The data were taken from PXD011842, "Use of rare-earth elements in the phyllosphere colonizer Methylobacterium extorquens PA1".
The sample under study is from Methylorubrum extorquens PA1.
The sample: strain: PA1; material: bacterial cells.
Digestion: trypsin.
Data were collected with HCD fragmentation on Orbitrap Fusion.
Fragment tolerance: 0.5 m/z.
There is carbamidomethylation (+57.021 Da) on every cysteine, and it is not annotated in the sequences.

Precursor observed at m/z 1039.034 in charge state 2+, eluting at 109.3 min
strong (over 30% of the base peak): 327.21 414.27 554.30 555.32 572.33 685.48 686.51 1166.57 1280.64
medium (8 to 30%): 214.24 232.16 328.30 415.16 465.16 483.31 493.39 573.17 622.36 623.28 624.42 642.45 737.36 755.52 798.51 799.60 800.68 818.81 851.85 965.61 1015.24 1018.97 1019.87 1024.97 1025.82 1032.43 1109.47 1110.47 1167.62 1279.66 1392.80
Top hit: (carb)-LGLSSALIIGGSEVDENFGR [highly likely]
Chemical formula: C89H145N25O32
Monoisotopic mass: 2076.0487 Da
Matched intensity: 72%
Backbone bonds with an ion: 13 of 19
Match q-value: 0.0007
Protein match: Large ribosomal subunit protein uL4 (rplD, A9W4Q2)
Position in protein: 145-164
Organism: Methylorubrum extorquens
Residues whose order the peaks leave open: L1-G2, S5-A6, G11-S12, E13-V14, N17-F18, G19-R20
Interpreted peaks: b2 = 214.24, y2 = 232.16, b3 = 327.21, b4 = 414.27, b4 isotope = 415.16, b5-H2O = 483.31, y4 = 493.39, b6-H2O = 554.30, b6-H2O isotope = 555.32, b6 = 572.33, b6 isotope = 573.17, y5 = 622.36, b7 = 685.48, b7 isotope = 686.51, y6 = 737.36, b8 = 798.51, y8 = 965.61, y10 = 1109.47, y10 isotope = 1110.47, y11 = 1166.57, y11 isotope = 1167.62, y12 = 1279.66, y13 = 1392.80